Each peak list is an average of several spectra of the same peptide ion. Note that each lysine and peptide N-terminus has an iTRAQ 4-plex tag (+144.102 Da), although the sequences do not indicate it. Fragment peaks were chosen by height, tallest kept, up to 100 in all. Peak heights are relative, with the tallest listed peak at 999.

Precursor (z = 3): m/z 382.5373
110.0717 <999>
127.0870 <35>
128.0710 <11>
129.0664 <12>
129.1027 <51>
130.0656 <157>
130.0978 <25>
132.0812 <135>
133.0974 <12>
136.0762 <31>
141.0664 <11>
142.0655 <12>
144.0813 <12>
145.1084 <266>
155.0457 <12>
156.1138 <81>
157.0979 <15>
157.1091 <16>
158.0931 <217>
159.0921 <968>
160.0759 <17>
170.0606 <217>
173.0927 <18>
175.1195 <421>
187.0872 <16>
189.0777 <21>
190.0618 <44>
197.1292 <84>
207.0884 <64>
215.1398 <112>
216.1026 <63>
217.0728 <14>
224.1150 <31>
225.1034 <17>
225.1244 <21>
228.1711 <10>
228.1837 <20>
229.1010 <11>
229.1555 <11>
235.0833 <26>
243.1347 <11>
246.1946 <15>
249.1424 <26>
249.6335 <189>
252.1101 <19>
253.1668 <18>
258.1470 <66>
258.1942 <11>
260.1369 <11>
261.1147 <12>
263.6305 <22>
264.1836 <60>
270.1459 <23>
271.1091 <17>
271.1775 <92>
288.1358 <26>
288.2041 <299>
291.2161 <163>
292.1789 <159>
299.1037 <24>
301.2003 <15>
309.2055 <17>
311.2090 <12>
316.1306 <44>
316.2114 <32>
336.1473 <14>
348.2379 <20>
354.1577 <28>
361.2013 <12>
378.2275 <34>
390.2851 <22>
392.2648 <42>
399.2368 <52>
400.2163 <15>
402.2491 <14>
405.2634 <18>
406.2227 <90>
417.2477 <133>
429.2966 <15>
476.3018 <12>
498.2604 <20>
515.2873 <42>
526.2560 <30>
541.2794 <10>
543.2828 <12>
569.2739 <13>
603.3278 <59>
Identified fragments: y1 175.12, y2 288.20, y3 417.25, y4 603.33, b1 292.18, b2 406.22, b3 543.28, y1-H2O 157.11, y1-NH3 158.09, y2-NH3 271.18, y3-H2O 399.24, y3-NH3 400.22, b3-NH3 526.26, b3-NH3^2 263.63, a1 264.18, a2 378.23, a3 515.29, int. EL-CO 215.14, int. NH-CO 224.12, int. EL-H2O 225.12, int. EL 243.13, int. NH 252.11, int. WE-CO 288.14, int. WE 316.13, H immonium 110.07, W immonium 159.09, whole tag 145.11
Possible sequences: {"FNHWELR": "very strong, 99%"}
Modified residues: only the fixed ones | Molecular formula: C51[13C]3H76N15[15N]O12 | Calculated monoisotopic mass: 1144.5900 Da | Protein: Proline--tRNA ligase (proRS, Q8I5R7) | Position in protein: 587-593

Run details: Sample organism: Plasmodium falciparum. Tandem mass spectra were obtained by HCD.